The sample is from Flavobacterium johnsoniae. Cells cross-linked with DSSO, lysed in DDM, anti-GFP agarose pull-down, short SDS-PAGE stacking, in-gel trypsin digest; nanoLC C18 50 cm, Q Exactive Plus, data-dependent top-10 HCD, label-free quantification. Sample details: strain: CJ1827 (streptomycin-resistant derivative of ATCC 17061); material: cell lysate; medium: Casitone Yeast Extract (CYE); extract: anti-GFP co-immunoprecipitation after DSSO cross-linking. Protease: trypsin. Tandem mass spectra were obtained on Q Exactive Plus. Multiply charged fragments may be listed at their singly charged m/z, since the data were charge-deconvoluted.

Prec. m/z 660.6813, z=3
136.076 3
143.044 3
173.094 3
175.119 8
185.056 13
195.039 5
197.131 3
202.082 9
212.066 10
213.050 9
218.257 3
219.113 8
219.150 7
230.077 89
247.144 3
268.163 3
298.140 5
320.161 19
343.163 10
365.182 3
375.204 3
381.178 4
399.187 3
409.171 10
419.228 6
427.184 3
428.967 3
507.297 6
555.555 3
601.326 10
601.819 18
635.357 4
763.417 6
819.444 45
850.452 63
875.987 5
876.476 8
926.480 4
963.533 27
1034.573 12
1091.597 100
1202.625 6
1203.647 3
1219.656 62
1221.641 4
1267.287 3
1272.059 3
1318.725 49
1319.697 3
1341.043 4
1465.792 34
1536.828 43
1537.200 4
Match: NDLTAFVQGAISQQGFKR
Estimated confidence: strong, 85%
Could also be: DNLTAFVQGAISQQGFKR (very weak, 10%)
Different peptides fit this precursor.
Chemical formula: C87H138N26O27 | Calculated mass: 1979.0225 Da | Precursor error: -0.2 ppm | Explained intensity: 87% | Backbone bonds with an ion: 14 of 17 | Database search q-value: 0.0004 | Protein match: TonB-dependent receptor (BKM63_04855, A0A1J7BY14)
Peaks accounted for for the leading candidate: 173.094 (int TA); 175.119 (y1); 202.082 (a2); 212.066 (b2-H2O); 213.050 (b2-NH3); 219.113 (int AF); 219.150 (int FV-CO); 230.077 (b2); 247.144 (int FV); 320.161 (int TAF); 343.163 (b3); 375.204 (int FVQ); 419.228 (int TAFV); 427.184 (b4-NH3); 507.297 (y4); 601.326 (y11-H2O++); 601.819 (y11-NH3++); 635.357 (y5); 763.417 (y6); 819.444 (y15++); 850.452 (y7); 875.987 (y16++); 963.533 (y8); 1034.573 (y9); 1091.597 (y10); 1202.625 (y11-NH3); 1219.656 (y11); 1318.725 (y12); 1465.792 (y13); 1536.828 (y14)